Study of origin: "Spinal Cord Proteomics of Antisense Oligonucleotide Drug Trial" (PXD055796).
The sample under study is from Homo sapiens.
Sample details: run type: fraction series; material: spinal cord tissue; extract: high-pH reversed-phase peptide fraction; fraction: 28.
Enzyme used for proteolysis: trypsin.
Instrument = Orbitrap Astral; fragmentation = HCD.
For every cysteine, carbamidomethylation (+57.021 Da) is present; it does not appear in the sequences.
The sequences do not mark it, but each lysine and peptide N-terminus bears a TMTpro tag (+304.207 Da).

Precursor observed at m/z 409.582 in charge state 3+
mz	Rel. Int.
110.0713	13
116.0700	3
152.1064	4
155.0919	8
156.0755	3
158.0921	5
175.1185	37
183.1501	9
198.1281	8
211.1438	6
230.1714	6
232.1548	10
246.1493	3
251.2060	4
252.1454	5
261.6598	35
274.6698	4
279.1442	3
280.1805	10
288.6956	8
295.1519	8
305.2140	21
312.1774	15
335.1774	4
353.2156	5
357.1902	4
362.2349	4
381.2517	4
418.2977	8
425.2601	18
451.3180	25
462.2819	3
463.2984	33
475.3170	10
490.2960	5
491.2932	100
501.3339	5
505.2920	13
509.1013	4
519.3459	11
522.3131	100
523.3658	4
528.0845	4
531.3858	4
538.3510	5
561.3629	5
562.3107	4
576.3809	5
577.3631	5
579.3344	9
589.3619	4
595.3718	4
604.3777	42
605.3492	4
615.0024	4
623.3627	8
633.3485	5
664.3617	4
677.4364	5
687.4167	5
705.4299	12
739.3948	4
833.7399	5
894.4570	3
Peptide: WLTPLHR
ID confidence: 99%
Modifications: only the fixed ones | Formula: C52[13C]7H92N14[15N]2O12 | Matched intensity: 67% | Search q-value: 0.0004 | Residues the ladder does not order: none
Assigned peaks:
* 110.0713 = immonium H
* 158.0921 = y1-NH3
* 175.1185 = y1
* 183.1501 = int PL-CO
* 211.1438 = int PL
* 261.6598 = y4^2
* 295.1519 = y2-NH3
* 305.2140 = tag ion
* 312.1774 = y2
* 425.2601 = y3
* 463.2984 = a1
* 491.2932 = b1
* 505.2920 = y4-NH3
* 522.3131 = y4
* 576.3809 = a2
* 604.3777 = b2
* 605.3492 = y5-H2O
* 623.3627 = y5
* 677.4364 = a3
* 687.4167 = b3-H2O
* 705.4299 = b3